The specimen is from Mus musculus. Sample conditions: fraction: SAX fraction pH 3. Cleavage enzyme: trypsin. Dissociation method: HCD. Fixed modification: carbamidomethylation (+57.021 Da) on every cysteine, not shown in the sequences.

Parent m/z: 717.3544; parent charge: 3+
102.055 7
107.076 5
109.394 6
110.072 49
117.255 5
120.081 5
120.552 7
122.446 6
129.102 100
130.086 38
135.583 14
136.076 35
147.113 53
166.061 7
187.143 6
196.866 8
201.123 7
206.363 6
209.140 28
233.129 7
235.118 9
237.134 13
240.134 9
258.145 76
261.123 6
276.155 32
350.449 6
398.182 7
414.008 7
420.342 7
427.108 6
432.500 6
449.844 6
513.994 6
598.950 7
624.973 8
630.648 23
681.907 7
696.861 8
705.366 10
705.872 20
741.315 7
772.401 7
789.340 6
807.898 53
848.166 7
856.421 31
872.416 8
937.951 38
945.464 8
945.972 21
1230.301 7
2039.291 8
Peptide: YPHVEDYRRTVTEIDEK
How sure: high
Share of listed intensity explained: 64%; Cleavages seen: 5 of 16; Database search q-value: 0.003; Protein's organism: Mus musculus; Neutral mass: 2149.041 Da; Order not fixed by the main ion series: Y1-P2, V4-D6, Y7-D15
Labelled peaks: 129.102 y1-H2O | 258.145 y2-H2O | 147.113 y1 | 110.072 H immonium | 130.086 y1-NH3 | 937.951 b15++ | 136.076 Y immonium | 276.155 y2 | 209.140 internal-HV-CO | 630.648 y15+++ | 237.134 internal-HV | 705.366 y11++ | 235.118 internal-PH | 945.464 y15++ | 696.861 y11-NH3++ | 398.182 b3 | 741.315 b6 | 233.129 a2 | 102.055 E immonium | 201.123 internal-TV | 261.123 b2